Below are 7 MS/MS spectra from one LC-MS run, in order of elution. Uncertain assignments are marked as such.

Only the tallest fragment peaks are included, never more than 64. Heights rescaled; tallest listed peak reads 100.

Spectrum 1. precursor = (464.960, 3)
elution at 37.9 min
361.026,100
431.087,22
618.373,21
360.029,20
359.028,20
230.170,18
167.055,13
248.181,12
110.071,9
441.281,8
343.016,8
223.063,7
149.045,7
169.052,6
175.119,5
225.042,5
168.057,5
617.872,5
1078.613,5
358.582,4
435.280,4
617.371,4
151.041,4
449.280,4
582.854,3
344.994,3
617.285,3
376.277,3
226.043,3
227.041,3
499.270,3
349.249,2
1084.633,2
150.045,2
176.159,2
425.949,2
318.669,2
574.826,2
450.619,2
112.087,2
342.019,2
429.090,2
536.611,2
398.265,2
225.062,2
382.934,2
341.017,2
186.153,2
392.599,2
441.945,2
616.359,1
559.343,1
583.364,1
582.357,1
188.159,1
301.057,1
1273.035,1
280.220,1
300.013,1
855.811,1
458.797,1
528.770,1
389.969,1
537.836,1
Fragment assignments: nothing assigned
Interpretation: no reliable match
Observed mass: 1391.858 Da

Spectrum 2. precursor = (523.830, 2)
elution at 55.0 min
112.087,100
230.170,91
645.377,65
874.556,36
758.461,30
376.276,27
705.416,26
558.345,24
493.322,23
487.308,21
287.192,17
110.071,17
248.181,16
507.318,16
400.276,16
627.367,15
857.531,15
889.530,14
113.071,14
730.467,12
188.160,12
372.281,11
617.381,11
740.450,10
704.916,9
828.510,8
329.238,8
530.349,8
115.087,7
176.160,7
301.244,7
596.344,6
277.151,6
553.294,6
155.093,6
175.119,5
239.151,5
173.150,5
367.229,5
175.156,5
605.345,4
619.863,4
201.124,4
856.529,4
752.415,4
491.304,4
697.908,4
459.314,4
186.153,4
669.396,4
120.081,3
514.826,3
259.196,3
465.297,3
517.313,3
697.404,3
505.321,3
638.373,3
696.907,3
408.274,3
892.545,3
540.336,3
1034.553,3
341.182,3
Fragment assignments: nothing assigned
Interpretation: no confident match
Observed mass: 1045.645 Da

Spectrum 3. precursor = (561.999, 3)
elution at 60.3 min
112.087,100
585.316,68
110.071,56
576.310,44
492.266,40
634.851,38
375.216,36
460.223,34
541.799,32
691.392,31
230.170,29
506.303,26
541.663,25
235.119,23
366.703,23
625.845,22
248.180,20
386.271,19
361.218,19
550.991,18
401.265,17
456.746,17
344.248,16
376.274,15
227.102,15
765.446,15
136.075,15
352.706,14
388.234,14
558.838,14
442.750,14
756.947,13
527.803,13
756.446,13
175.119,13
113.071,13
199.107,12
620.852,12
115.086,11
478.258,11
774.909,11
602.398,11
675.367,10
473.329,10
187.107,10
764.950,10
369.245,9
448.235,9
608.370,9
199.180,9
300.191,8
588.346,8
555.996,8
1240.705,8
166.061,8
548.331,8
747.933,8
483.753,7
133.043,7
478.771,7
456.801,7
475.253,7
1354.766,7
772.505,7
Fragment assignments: nothing assigned
Interpretation: unknown
Observed mass: 1682.975 Da

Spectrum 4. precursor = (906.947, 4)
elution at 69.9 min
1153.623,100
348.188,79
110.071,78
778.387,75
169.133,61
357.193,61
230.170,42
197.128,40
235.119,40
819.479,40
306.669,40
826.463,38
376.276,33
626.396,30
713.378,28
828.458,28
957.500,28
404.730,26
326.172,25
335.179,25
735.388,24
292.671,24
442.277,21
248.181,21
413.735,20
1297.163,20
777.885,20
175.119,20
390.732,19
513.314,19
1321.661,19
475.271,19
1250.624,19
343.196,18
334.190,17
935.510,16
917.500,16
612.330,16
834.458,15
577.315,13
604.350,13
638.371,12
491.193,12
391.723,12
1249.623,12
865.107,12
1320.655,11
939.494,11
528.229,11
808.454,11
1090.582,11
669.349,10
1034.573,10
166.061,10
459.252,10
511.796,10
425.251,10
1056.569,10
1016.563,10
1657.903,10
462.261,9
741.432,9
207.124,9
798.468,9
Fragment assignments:
m/z 175.119: y1
m/z 442.277: y4
m/z 513.314: y5
m/z 626.396: y6
m/z 741.432: y7
m/z 828.458: y8
m/z 957.500: y9
m/z 1056.569: y10
m/z 1153.623: y11
m/z 577.315: y11^2
m/z 475.271: b3
m/z 612.330: b4
m/z 306.669: b4^2
m/z 713.378: b5
m/z 357.193: b5^2
m/z 826.463: b6
m/z 413.735: b6^2
m/z 462.261: b7^2
m/z 511.796: b8^2
m/z 425.251: y4-17
m/z 939.494: y9-18
m/z 778.387: y15-18^2
m/z 348.188: b5-18^2
m/z 808.454: b6-18
m/z 404.730: b6-18^2
m/z 798.468: a6
m/z 169.133: internal PV-28
m/z 197.128: internal PV
m/z 326.172: internal PVE
m/z 528.229: internal PVESD
m/z 110.071: Imm-H
m/z 230.170: whole tag
Interpretation: [TMT6plex]-SGTHTLPVEQGDMQGHFSM[Oxidation]SVPVESDIAPVAR, probability 45%; else [TMT6plex]-SGTHTLPVEQGDM[Oxidation]QGHFSMSVPVESDIAPVAR, probability 45%
The peaks do not settle the modification site.
Organism: Bos taurus
Observed mass: 3623.759 Da

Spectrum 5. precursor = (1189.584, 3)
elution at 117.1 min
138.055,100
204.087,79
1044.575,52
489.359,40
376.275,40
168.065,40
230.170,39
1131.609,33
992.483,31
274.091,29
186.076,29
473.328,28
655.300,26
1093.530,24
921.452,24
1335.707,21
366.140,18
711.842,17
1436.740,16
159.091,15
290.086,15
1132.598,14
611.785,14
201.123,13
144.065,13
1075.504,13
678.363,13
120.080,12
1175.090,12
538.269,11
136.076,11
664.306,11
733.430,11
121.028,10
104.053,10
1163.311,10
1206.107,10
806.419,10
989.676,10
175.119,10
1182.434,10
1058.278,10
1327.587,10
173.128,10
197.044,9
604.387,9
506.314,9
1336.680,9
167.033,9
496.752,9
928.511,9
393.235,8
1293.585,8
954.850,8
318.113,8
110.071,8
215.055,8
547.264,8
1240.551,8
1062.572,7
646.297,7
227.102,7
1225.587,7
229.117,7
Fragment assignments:
m/z 376.275: y1
m/z 489.359: y2
m/z 604.387: y3
m/z 733.430: y4
m/z 1044.575: y7
m/z 1131.609: y8
m/z 1335.707: y10
m/z 1436.740: y11
m/z 393.235: b1
m/z 506.314: b2
m/z 678.363: b4
m/z 806.419: b5
m/z 921.452: b6
m/z 992.483: b7
m/z 1093.530: b8
m/z 1240.551: b9
m/z 1327.587: b10
m/z 104.053: Imm-M
m/z 120.080: Imm-F
m/z 136.076: Imm-Y
m/z 230.170: whole tag
Interpretation: [TMT6plex]-YLGDQDATM[Oxidation]SILDISMMTGFSPDVEDLK[TMT6plex], probability 95%
Modified residues: a TMT 6/10/11-plex tag on the N-terminus, oxidation on M9 and a TMT 6/10/11-plex tag on K28
Formula: C149[13C]8H250N32[15N]2O53S3
Calculated monoisotopic mass: 3565.7284 Da
Intensity explained: 38%
Organism: Bos taurus
Observed mass: 3565.730 Da

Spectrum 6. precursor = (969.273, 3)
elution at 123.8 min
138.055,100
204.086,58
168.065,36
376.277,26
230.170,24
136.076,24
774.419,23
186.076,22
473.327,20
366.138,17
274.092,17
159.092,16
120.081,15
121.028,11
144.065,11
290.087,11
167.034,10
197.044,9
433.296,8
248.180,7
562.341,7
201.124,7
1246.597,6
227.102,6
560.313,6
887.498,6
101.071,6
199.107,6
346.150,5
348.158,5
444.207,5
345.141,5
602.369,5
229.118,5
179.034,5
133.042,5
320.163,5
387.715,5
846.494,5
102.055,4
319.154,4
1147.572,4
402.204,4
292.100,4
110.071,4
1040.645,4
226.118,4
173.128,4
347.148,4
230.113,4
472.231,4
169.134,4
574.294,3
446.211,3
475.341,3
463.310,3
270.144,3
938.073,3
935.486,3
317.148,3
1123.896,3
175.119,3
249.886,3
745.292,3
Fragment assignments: nothing assigned
Interpretation: no confident match
Observed mass: 2904.797 Da

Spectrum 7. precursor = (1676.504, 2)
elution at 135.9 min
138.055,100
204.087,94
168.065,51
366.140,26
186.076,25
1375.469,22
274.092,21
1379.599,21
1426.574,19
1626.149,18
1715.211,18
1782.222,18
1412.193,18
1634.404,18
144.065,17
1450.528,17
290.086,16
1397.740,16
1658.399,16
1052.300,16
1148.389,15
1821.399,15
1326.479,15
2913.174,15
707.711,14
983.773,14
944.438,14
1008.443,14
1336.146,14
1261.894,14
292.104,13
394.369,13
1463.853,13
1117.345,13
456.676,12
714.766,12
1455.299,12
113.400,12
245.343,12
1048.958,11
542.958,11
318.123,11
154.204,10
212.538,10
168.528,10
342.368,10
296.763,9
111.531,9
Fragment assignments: nothing assigned
Interpretation: unknown
Observed mass: 3350.993 Da

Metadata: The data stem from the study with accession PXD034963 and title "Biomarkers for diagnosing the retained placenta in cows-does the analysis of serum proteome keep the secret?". The sample comes from Bos taurus. The study asked whether the serum proteome of dairy cows reveals biomarkers of retained placenta. Serum collected 12-24 h after calving from 9 cows with retained placenta and 6 with physiologic puerperium was compared by TMT-labelled LC-MS/MS, with each run holding five samples plus a pooled internal standard. Sample details: material: serum; time: 12-24 h after calving; mixed groups: retained placenta and physiologic puerperium samples plus pooled internal standard. The enzyme used for digestion was trypsin. Analysis was carried out on Q Exactive.